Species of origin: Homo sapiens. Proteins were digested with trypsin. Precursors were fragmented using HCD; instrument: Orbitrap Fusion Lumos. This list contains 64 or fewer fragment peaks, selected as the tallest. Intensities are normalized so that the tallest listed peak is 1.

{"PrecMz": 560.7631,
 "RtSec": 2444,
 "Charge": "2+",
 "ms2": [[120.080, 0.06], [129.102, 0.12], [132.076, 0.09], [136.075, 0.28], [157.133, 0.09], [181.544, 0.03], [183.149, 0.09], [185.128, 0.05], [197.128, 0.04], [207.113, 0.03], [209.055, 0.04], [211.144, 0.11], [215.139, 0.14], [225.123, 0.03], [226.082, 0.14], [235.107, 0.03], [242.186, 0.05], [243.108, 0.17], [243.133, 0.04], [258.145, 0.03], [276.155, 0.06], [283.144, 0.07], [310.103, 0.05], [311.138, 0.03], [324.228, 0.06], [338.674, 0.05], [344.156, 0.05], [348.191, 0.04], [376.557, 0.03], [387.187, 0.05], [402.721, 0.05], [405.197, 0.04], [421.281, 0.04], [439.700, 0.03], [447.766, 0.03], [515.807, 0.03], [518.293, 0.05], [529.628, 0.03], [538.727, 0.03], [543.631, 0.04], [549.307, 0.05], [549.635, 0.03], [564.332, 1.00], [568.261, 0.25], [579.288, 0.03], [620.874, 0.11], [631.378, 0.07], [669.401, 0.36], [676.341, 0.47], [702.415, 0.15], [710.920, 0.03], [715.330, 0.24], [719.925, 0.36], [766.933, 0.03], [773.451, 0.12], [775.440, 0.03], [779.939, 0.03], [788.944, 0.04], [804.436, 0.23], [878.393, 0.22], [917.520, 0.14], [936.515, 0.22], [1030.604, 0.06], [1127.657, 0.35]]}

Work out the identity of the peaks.
136.075 immonium Y, 568.261 y4, 715.330 y5, 878.393 y6, 215.139 a2, 129.102 y1-H2O, 276.155 y2, 120.080 immonium F, 387.187 y3-H2O, 243.133 b2, 405.197 y3, 258.145 y2-H2O, 225.123 b2-H2O, 439.700 y6 2+

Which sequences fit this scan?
{"ELYFYEEK": "very strong, 99%"}

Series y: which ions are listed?
y2, y3, y4, y5 and y6.